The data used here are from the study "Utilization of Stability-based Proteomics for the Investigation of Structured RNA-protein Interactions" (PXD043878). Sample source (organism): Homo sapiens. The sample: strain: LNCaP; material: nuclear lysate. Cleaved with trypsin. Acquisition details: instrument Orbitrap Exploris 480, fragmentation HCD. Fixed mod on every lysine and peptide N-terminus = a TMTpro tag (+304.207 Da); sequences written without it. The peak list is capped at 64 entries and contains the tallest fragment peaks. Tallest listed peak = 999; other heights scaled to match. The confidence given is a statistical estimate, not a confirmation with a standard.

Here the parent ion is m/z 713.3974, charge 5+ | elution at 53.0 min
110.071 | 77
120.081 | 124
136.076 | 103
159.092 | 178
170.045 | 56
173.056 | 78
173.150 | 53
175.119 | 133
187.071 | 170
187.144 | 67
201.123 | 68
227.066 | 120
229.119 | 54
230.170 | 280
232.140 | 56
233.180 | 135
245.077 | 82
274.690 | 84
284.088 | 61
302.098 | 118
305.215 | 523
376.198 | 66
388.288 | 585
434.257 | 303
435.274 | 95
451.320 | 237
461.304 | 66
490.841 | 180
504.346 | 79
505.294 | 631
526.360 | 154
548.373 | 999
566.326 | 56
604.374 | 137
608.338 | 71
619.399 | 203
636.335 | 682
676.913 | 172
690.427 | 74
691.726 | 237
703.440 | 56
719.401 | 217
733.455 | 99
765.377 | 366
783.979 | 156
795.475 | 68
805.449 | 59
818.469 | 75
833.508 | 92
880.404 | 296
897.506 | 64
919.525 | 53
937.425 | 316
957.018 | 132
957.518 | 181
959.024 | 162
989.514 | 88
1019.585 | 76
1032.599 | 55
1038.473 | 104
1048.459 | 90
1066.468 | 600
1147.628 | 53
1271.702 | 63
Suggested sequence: EAMEDGEIDGNKVTLDWAKPK
ID confidence: 0.99
Other possibilities: none close
Formula: C133[13C]28H260N30[15N]8O48S | Calculated mass: 3561.9495 Da | Mass error: +0.3 ppm | Source protein: Nucleolin (NCL, P19338) | Protein positions: 628-648 | Neutral mass: 3561.951 Da
Fragment annotation:
mz,ion
451.320,y(1) +K
548.373,y(2) +P
274.690,y(2)^2
490.841,y(3)^2 +K
526.360,y(4)^2 +A
619.399,y(5)^2 +W
676.913,y(6)^2 +D
733.455,y(7)^2 +L
783.979,y(8)^2 +T
833.508,y(9)^2 +V
795.475,y(13)^3
434.257,b(1) +E
505.294,b(2) +A
636.335,b(3) +M
765.377,b(4) +E
880.404,b(5) +D
937.425,b(6) +G
1066.468,b(7) +E
1048.459,b(7)-18
608.338,a(3)
1038.473,a(7)
173.056,internal DG
187.071,internal GE
201.123,internal VT
227.066,internal ED-18
229.119,internal ID
245.077,internal ED
284.088,internal EDG-18
302.098,internal EDG
504.346,internal AK
604.374,internal GNK
690.427,internal WAK
703.440,internal GNKV
719.401,internal DGNK
805.449,internal DWAK
159.092,Imm-W
305.215,whole tag